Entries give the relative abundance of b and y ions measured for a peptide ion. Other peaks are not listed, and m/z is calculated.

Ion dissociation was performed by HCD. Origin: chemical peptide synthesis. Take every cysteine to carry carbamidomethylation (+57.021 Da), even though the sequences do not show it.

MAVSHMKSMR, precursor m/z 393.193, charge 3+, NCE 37
175.119	40	y1+
203.085	6	b2+
306.159	13	y2+
393.191	31	y3+
395.197	31	y6++
438.713	26	y7++
488.247	5	y8++
521.286	61	y4+
523.765	3	y9++
652.327	100	y5+
789.386	19	y6+
876.418	30	y7+

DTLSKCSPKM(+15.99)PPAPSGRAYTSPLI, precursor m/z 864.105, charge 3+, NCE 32
132.102	13	y1+
217.082	23	b2+
245.186	11	y2+
330.166	10	b3+
342.239	36	y3+
417.198	16	b4+
429.271	5	y4+
545.293	4	b5+
581.317	5	y11++
582.773	20	b10++
631.299	7	b11++
665.362	7	y13++
705.324	14	b6+
713.888	100	y14++
715.344	10	b13++
792.356	22	b7+
889.408	2	b8+
949.467	3	b18++
977.541	2	y9+
1017.503	29	b9+
1023.511	3	y19++
1030.998	3	b19++
1064.573	4	y10+
1081.522	4	b20++
1087.558	3	y20++
1125.038	17	b21++
1131.074	4	y21++
1161.626	38	y11+
1164.539	9	b10+
1230.107	4	b23++
1232.663	8	y12+
1329.716	14	y13+
1426.769	19	y14+

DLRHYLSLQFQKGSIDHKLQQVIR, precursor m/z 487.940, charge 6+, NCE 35
175.119	58	y1+
194.139	3	y3++
229.118	4	b2+
261.643	20	b4++
288.203	100	y2+
341.214	11	y8+++
343.174	37	b5++
376.205	1	b9+++
379.556	2	y9+++
385.219	21	b3+
387.271	57	y3+
399.716	36	b6++
417.251	3	y10+++
442.787	11	y7++
443.233	59	b7++
446.261	3	y11+++
465.269	9	y12+++
499.775	19	b8++
507.967	9	y13+++
511.317	38	y8++
515.330	23	y4+
522.278	66	b4+
558.630	6	b14+++
563.804	36	b9++
568.830	12	y9++
599.676	5	y15+++
634.667	4	b16+++
637.338	15	b10++
642.362	7	y16+++
643.389	16	y5+
668.888	3	y11++
685.342	20	b5+
697.399	15	y12++
701.367	4	b11++
709.067	6	y18+++
756.473	23	y6+
761.447	8	y13++
798.426	7	b6+
884.568	6	y7+
885.458	5	b7+
951.497	2	b16++
998.542	5	b8+
1126.600	2	b9+

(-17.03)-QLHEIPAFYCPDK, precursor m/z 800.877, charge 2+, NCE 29
147.113	4	y1+
262.140	3	y2+
359.193	24	y3+
362.182	36	b3+
491.225	100	b4+
519.223	13	y4+
604.309	50	b5+
682.286	6	y5+
688.819	7	y11++
701.362	1	b6+
772.399	3	b7+
829.355	5	y6+
900.392	3	y7+
919.467	3	b8+
997.445	85	y8+
1082.531	2	b9+
1110.529	12	y9+
1239.571	7	y10+
1242.561	2	b10+

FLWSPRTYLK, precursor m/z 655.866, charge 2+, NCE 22
147.113	26	y1+
260.197	8	y2+
261.160	39	b2+
432.751	2	y7++
447.239	12	b3+
525.790	100	y8++
534.271	10	b4+
582.332	24	y9++
631.324	2	b5+
777.462	27	y6+
864.494	41	y7+
1050.573	70	y8+
1164.620	31	b9+

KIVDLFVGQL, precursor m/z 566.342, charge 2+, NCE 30
132.102	35	y1+
242.186	4	b2+
260.160	17	y2+
317.182	25	y3+
341.255	18	b3+
358.721	5	b6++
408.255	12	b7++
416.250	13	y4+
436.766	9	b8++
456.282	13	b4+
500.795	1	b9++
563.319	9	y5+
569.366	40	b5+
676.403	1	y6+
716.434	100	b6+
815.503	92	b7+
872.524	26	b8+
1000.583	32	b9+

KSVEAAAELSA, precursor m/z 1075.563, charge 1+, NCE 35
177.087	4	y2+
216.134	8	b2+
315.203	13	b3+
444.245	25	b4+
515.282	57	b5+
586.320	81	b6+
657.357	72	b7+
786.399	100	b8+
899.483	59	b9+
986.515	19	b10+

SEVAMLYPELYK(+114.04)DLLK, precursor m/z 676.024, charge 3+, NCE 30
147.113	8	y1+
217.082	100	b2+
260.197	4	y2+
373.281	4	y3+
387.187	13	b4+
447.258	7	y6++
488.308	6	y4+
503.800	3	y7++
518.228	6	b5+
568.322	1	y8++
616.848	96	y9++
631.312	6	b6+
698.380	44	y10++
730.446	10	y5+
754.922	3	y11++
794.375	3	b7+
820.442	6	y12++
855.960	5	y13++
893.509	21	y6+
905.495	4	y14++
1006.593	13	y7+
1135.636	7	y8+
1232.688	76	y9+
1395.752	10	y10+
1508.836	2	y11+